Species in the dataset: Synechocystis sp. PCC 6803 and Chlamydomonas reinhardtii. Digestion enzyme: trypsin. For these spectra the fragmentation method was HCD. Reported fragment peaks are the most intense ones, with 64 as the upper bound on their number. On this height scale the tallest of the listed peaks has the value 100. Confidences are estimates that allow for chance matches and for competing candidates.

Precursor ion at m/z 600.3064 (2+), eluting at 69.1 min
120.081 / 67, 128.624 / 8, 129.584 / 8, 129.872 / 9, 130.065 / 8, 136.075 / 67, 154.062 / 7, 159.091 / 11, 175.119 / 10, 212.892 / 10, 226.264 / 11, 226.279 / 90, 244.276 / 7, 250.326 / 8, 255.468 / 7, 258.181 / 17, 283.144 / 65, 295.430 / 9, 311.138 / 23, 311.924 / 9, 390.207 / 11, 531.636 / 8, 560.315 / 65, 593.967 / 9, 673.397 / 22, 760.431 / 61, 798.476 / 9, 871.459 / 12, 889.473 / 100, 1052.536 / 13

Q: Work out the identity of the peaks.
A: {"imm(F)": 120.081, "imm(Y)": 136.075, "y1": 175.119, "a2": 283.144, "b2": 311.138, "y3": 390.207, "y5": 560.315, "y6": 673.397, "y7": 760.431, "y8-H2O": 871.459, "y8": 889.473, "y9": 1052.536}

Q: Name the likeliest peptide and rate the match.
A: FYESLGLNTR
Match probability: 99%

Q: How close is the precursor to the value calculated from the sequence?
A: The mass error is 0.0 ppm, as the calculated m/z is 600.3064.

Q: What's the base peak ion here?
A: m/z: 889.473 | Ion: y8 | Description: the last 8 residues (ESLGLNTR), charge 1+